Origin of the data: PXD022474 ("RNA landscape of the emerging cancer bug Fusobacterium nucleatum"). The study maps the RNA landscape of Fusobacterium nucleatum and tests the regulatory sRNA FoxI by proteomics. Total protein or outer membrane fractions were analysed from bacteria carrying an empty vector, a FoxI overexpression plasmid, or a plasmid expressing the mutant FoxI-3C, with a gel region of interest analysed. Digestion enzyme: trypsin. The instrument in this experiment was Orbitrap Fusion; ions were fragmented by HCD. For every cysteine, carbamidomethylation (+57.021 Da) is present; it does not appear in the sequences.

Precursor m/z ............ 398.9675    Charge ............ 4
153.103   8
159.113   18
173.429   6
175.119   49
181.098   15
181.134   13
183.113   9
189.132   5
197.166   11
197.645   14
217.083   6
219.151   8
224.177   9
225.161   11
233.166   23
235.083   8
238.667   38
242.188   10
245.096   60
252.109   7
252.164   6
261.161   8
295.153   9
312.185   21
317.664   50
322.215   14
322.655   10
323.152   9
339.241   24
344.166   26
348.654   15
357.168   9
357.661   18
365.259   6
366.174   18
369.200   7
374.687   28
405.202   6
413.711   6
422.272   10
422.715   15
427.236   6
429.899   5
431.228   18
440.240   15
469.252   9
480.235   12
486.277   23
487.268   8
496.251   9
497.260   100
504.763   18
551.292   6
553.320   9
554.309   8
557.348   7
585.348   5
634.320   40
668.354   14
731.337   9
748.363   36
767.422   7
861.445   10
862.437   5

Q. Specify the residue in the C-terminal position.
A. That is arginine (R).

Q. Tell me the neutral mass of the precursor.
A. The value is 1591.841 Da, the product of (m/z − 1.00728) and 4.

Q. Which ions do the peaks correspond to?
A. 175.12 = y1 | 224.18 = b2-H2O | 225.16 = b2-NH3 | 233.17 = internal FL-CO | 242.19 = b2 | 245.10 = internal PM[Oxidation] | 252.11 = internal NH | 261.16 = internal FL | 295.15 = y2-NH3 | 317.66 = y5++ | 322.22 = b3-NH3 | 339.24 = b3 | 344.17 = internal PM[Oxidation]V | 366.17 = y6-NH3++ | 374.69 = y6++ | 422.72 = y7-NH3++ | 431.23 = y7++ | 440.24 = y3 | 469.25 = b4-NH3 | 480.24 = y4-NH3 | 486.28 = b4 | 496.25 = y8-NH3++ | 497.26 = y4 | 504.76 = y8++ | 557.35 = a5 | 585.35 = b5 | 634.32 = y5 | 731.34 = y6-NH3 | 748.36 = y6 | 861.45 = y7

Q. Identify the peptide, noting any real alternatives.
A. KIPM[Oxidation]VFLNHGQHR - 0.99

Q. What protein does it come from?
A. 2-hydroxyglutaryl-CoA dehydratase D-component (hgdB, D5RC19), residues 118 to 130.

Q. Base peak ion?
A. What appears at m/z 497.260 is y4, namely the last 4 residues (GQHR), charge 1+.

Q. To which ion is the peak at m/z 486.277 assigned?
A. The signal at m/z 486.277 corresponds to b4, namely the first 4 residues (KIPM), charge 1+.

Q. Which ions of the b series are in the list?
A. b2, b3, b4 and b5.